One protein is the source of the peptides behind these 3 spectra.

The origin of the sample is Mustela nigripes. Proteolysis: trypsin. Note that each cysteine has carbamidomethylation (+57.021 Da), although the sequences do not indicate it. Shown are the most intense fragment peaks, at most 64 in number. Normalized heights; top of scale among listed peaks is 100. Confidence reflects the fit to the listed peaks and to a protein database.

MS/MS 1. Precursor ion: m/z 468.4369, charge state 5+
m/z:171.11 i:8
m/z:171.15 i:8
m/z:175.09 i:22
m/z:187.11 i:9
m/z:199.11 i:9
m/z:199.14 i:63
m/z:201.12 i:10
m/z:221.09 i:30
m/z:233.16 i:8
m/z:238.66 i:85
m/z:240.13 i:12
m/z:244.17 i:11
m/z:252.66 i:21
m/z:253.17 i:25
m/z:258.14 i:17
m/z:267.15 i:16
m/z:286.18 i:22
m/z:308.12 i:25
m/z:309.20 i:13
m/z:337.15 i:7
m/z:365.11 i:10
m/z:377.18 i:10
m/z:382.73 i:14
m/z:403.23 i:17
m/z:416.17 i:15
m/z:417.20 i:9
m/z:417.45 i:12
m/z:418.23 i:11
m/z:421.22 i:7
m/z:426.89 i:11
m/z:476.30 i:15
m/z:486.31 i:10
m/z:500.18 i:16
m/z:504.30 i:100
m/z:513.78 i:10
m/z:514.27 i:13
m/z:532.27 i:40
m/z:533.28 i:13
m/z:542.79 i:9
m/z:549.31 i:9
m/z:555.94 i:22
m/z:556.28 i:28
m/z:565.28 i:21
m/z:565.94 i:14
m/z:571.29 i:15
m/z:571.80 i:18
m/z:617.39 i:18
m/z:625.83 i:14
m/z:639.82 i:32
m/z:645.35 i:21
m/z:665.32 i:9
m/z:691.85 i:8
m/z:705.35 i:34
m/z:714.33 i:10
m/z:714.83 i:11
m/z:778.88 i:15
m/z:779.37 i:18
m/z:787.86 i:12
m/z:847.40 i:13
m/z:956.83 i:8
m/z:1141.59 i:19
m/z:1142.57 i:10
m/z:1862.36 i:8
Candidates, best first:
1) IRPHIFFDDHMFHIEGAQK (0.99)
Matched peaks:
  252.66 b4^2
  253.17 b2-NH3
  258.14 y2-NH3
  309.20 b5^2
  382.73 b6^2
  403.23 y4
  416.17 internal HMF
  426.89 b10^3
  504.30 b4
  513.78 b8^2
  514.27 y5-H2O
  532.27 y5
  565.28 b13^3
  571.29 b9^2
  571.80 b9^2 iso1
  617.39 b5
  639.82 b10^2
  645.35 y6
  705.35 b11^2
  714.33 y12^2
  714.83 y12^2 iso1
  778.88 b12^2
  787.86 y13^2
  847.40 b13^2
  1141.59 b9

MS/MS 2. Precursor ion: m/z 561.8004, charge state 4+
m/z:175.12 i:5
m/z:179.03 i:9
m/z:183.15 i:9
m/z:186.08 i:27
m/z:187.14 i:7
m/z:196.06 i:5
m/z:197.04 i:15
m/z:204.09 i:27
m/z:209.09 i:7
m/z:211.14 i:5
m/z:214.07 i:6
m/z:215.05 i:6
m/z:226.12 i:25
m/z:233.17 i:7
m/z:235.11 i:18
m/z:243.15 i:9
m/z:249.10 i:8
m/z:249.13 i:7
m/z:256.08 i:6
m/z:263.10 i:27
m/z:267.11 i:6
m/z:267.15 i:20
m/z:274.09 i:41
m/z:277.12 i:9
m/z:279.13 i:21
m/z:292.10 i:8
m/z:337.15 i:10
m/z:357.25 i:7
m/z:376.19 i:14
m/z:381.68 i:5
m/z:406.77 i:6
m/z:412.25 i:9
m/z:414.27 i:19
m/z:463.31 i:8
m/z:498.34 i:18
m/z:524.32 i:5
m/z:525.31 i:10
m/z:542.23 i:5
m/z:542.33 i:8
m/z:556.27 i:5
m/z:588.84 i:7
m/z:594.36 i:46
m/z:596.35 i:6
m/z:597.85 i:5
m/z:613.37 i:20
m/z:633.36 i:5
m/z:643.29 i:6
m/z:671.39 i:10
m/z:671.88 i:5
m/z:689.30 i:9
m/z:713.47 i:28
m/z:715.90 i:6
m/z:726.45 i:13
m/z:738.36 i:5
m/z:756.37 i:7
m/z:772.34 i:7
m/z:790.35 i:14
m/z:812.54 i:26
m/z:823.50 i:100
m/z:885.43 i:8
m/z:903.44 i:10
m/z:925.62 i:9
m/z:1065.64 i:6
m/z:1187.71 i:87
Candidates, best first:
1) FFQHETLFENKPLAQGPLK (0.99)
Matched peaks:
  267.15 a2
  357.25 y3
  412.25 y8^2
  414.27 y4
  525.31 y5-NH3
  542.23 internal FQHE
  542.33 y5
  588.84 y11-H2O^2
  597.85 y11^2
  613.37 y6
  671.39 y12^2
  689.30 b5
  726.45 y7
  772.34 b6-H2O
  790.35 b6
  823.50 y8
  885.43 b7-H2O
  903.44 b7
  1065.64 y10

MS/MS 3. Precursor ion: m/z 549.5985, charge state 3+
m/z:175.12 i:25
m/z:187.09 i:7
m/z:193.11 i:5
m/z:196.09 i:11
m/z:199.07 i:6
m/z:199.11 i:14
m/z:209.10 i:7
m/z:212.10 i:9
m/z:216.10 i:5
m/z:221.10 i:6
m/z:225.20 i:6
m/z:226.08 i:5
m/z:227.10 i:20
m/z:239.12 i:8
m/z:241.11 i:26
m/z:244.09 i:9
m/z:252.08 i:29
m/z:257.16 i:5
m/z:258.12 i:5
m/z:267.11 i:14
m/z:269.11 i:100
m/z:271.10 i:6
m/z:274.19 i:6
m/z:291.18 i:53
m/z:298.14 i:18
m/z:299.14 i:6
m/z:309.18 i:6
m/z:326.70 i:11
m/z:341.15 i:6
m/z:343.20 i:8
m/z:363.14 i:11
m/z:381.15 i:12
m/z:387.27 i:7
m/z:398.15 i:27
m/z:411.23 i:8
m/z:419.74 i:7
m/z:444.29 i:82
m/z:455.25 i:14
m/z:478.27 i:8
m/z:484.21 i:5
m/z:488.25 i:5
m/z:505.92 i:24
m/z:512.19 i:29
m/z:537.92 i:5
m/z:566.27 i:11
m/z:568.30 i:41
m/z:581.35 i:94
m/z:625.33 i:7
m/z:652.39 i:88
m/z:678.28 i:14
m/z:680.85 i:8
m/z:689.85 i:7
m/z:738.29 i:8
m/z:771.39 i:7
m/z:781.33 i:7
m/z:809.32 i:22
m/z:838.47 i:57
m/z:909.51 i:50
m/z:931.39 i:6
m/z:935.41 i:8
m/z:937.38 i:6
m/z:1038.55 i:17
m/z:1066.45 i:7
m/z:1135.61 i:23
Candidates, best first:
1) MHENPEAWAHGIVR (0.99)
Matched peaks:
  175.12 y1
  199.11 internal PE-CO
  209.10 internal AH
  212.10 internal NP
  216.10 internal EN-CO
  226.08 internal EN-H2O
  227.10 internal PE
  239.12 internal HE-CO
  241.11 a2
  244.09 internal EN
  257.16 y2-NH3
  258.12 internal AW
  267.11 internal HE
  269.11 b2
  274.19 y2
  291.18 y5^2
  298.14 internal PEA
  326.70 y6^2
  341.15 internal ENP
  363.14 internal HEN-H2O
  381.15 internal HEN
  387.27 y3
  398.15 b3
  411.23 y7-NH3^2
  419.74 y7^2
  444.29 y4
  455.25 y8^2
  505.92 y13^3
  512.19 b4
  568.30 y10^2
  581.35 y5
  625.33 y11^2
  652.39 y6
  680.85 y12-H2O^2
  689.85 y12^2
  738.29 b6
  781.33 a7
  809.32 b7
  838.47 y7
  909.51 y8
  1038.55 y9
  1066.45 b9
  1135.61 y10

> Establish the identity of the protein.
5'-nucleotidase, cytosolic IB (NT5C1B, M3YQF0, Mustela putorius).

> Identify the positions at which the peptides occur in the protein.
MHENPEAWAHGIVR (228-241), FFQHETLFENKPLAQGPLK (509-527), IRPHIFFDDHMFHIEGAQK (597-615).

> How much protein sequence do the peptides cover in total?
Covered residues: 52/633 (8%).